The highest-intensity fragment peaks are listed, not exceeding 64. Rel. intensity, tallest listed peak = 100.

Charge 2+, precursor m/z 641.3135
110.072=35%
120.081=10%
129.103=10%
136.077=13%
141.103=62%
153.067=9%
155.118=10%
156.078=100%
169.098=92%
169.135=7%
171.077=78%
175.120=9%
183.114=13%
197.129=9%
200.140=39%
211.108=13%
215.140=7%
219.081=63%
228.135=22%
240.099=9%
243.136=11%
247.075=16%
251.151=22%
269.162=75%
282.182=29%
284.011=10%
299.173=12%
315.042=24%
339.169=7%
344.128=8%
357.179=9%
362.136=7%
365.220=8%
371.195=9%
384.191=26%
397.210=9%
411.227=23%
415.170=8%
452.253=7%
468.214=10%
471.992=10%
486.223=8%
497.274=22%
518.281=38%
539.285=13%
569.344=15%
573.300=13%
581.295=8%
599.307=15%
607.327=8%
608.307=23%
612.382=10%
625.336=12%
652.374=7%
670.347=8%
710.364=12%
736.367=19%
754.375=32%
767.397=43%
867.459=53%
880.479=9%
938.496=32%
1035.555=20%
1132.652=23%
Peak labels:
* 110.07 = Imm-H
* 141.10 = PA-CO internal
* 156.08 = y1
* 169.10 = PA internal
* 215.14 = LE-CO internal
* 219.08 = a2
* 243.14 = LE internal
* 247.08 = b2
* 251.15 = y2-H2O
* 269.16 = y2
* 282.18 = PAL internal
* 344.13 = b3
* 357.18 = QLD internal
* 371.20 = LEQ internal
* 384.19 = y3
* 411.23 = PALE internal
* 415.17 = b4
* 486.22 = EQLD internal
* 497.27 = y4
* 518.28 = y9^2
* 539.29 = PALEQ internal
* 607.33 = y5-H2O
* 608.31 = y5-NH3
* 625.34 = y5
* 652.37 = PALEQL internal
* 736.37 = y6-H2O
* 754.38 = y6
* 867.46 = y7
* 938.50 = y8
* 1035.56 = y9
What it could be:
  DMPALEQLDLH (prob. 99%)
PTMs: none | Formula: C55H88N14O19S | Explained intensity: 63% | Source protein: Transforming growth factor beta activator LRRC32 (LRRC32, Q14392) | Residues: 171-181 | Taxon: Homo sapiens

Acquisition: Sample species: Homo sapiens. Fragment ions were generated by HCD.